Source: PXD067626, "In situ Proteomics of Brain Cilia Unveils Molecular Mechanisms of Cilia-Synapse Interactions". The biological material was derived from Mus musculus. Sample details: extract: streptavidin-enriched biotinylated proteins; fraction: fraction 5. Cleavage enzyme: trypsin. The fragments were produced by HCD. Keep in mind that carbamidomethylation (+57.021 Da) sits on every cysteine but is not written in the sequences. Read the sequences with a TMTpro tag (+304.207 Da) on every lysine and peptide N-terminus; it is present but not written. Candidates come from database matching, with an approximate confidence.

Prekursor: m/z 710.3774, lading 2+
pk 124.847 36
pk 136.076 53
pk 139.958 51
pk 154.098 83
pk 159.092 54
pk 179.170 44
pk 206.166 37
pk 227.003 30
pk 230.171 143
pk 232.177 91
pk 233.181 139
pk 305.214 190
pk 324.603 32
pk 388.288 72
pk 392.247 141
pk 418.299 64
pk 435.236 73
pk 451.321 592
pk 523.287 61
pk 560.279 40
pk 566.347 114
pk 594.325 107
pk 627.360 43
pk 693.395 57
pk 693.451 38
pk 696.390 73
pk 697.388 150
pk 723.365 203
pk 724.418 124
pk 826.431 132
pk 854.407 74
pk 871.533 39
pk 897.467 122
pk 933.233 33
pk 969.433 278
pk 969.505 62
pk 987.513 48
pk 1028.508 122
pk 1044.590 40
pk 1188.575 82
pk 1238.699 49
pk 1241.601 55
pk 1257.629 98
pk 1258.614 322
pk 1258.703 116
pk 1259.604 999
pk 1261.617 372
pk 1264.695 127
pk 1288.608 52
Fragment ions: 451.321 [y1], 566.347 [y2], 697.388 [y3], 826.431 [y4], 897.467 [y5], 1028.508 [y6], 392.247 [b1], 523.287 [b2], 594.325 [b3], 723.365 [b4], 854.407 [b5], 969.433 [b6], 305.214 [tag ion]
Assignment: SMAEMDK - firm, 99%
PTMs: only the fixed ones
Elemental formula: C47[13C]14H104N10[15N]4O19S2
Precursor error: +0.5 ppm
Cleavages seen: 6 of 6
Organism: Mus musculus